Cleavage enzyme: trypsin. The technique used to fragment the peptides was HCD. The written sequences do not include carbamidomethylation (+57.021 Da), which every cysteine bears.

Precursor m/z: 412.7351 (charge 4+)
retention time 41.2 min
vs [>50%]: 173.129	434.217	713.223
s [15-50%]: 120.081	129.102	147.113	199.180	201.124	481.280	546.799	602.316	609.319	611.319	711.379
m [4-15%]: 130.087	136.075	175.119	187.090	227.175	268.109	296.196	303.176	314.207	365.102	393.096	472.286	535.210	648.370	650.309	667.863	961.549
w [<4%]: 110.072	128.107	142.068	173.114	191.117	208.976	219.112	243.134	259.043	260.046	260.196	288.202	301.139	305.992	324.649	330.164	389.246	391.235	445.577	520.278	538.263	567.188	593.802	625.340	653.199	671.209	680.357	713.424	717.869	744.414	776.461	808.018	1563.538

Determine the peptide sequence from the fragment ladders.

The neutral mass of the precursor (m/z 412.7351, 4+) is 1646.911 Da.

y ions: C-terminus first, starting mass water plus a proton (19.018):
y1 147.113: +128.095 = K
y2 260.196: +113.083 = L/I
y3 391.235: +131.039 = M
y4 520.278: +129.043 = E
y5 648.370: +128.092 = K
y6 776.461: +128.091 = K
y8 961.549: +185.088 = a mass that would fit A + N, or G + Q
What is left from the last y ion to MH+: 686.37 = an open gap

b-ion series, N-terminus onward, starting at 1.007 (a proton):
b2 227.175: +226.168 = tentatively L/I + L/I
b3 314.207: +87.032 = S

Across the two ladders, b 314.207 to the complement of y 961.549: 373.17 = an open gap

These singly charged ions give only part of the sequence: <gap 226.168>S<gap 373.17><gap 185.088>KKEMLK. Any L could be I.

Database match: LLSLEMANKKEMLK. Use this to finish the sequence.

LL accounts for the 226.168 gap (calc. 226.168).
LEM accounts for the 373.17 gap (calc. 373.167).
AN accounts for the 185.088 gap (calc. 185.080).
Calculated mass 1646.910 Da; observed 1646.911 Da.

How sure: high, 99%
Annotation:
m/z 147.113: y1
m/z 260.196: y2
m/z 391.235: y3
m/z 520.278: y4
m/z 648.370: y5
m/z 776.461: y6
m/z 961.549: y8
m/z 481.280: y8^2
m/z 546.799: y9^2
m/z 611.319: y10^2
m/z 667.863: y11^2
m/z 445.577: y11^3
m/z 711.379: y12^2
m/z 227.175: b2
m/z 314.207: b3
m/z 129.102: y1-18
m/z 130.087: y1-17
m/z 602.316: y10-18^2
m/z 296.196: b3-18
m/z 199.180: a2
m/z 330.164: int SLE